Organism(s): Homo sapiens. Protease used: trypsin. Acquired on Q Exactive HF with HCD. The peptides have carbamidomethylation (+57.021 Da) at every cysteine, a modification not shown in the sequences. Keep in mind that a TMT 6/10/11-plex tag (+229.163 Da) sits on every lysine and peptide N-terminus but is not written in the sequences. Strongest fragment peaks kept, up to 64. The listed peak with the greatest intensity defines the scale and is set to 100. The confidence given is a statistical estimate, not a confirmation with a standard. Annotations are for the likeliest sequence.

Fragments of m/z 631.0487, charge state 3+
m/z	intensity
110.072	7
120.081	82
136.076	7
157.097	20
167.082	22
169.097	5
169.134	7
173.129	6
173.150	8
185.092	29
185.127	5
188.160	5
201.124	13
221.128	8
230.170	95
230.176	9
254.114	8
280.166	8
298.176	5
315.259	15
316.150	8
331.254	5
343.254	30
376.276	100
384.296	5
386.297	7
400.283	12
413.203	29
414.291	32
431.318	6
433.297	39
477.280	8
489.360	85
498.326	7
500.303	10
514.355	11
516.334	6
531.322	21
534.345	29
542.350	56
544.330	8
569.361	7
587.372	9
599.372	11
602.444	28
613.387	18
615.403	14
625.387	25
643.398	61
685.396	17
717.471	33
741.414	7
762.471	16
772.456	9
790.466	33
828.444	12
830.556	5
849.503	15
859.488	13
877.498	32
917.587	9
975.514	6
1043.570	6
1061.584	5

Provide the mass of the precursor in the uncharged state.
In daltons, 1890.124, from (m/z − 1.00728) × 3.

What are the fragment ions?
- y(1), 376.276
- y(2), 489.360
- y(3), 602.444
- y(4), 717.471
- y(5), 830.556
- y(6), 917.587
- b(1), 343.254
- b(2), 414.291
- b(3), 542.350
- b(4), 643.398
- b(5), 790.466
- b(6), 877.498
- b(8), 1061.584
- b(4)-H2O, 625.387
- b(5)-H2O, 772.456
- b(6)-H2O, 859.488
- b(8)-H2O, 1043.570
- a(1), 315.259
- a(2), 386.297
- a(3), 514.355
- a(4), 615.403
- a(5), 762.471
- a(6), 849.503
- internal SP-CO, 157.097
- internal SP-H2O, 167.082
- internal SI-CO, 173.129
- internal SP, 185.092
- internal SI, 201.124
- internal PSI-H2O, 280.166
- internal PSI, 298.176
- internal SID, 316.150
- internal PSID, 413.203
- immonium F, 120.081
- tag ion, 230.170

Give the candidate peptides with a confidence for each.
LAQTFSPSIDILK (prob. 99%)

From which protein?
Threonine synthase-like 1 (THNSL1, Q8IYQ7), residues 556 to 568.